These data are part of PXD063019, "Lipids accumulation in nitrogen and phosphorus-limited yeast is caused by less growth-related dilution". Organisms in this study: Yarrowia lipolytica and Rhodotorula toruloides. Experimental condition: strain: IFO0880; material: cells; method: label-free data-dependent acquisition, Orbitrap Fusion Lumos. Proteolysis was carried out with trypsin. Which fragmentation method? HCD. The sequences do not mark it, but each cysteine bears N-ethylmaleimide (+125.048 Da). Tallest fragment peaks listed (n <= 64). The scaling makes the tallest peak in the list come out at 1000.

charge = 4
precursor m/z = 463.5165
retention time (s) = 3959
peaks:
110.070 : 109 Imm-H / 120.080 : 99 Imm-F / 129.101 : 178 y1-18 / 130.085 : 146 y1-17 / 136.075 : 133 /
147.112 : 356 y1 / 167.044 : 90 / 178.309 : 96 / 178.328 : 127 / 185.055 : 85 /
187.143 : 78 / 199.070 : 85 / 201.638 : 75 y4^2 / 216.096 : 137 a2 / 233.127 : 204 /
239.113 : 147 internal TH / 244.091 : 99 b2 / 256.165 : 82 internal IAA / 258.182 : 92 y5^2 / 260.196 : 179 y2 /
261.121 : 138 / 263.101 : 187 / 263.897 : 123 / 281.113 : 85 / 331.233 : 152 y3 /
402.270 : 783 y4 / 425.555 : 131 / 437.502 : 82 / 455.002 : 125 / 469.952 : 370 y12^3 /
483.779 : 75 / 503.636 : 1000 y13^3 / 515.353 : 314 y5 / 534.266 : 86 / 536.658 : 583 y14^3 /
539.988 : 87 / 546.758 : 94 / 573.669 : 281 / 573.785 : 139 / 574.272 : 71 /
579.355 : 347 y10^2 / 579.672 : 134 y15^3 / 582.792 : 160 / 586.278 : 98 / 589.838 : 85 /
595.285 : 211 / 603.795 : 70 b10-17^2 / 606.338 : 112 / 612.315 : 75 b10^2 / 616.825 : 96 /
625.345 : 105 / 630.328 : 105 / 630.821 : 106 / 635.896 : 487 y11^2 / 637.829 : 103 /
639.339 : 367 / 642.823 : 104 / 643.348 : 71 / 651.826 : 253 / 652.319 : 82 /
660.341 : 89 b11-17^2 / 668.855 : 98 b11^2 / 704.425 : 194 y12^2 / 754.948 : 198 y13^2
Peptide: NEVTHIFREPIIAAIK
Posterior probability: 0.99
Formula: C85H139N23O23 | Theoretical neutral mass: 1850.0414 Da | Precursor error: -2.4 ppm | Intensity explained: 59% | Bond coverage: 12 of 15 | Precursor neutral mass: 1850.037 Da | Order taken from the database: F7-P10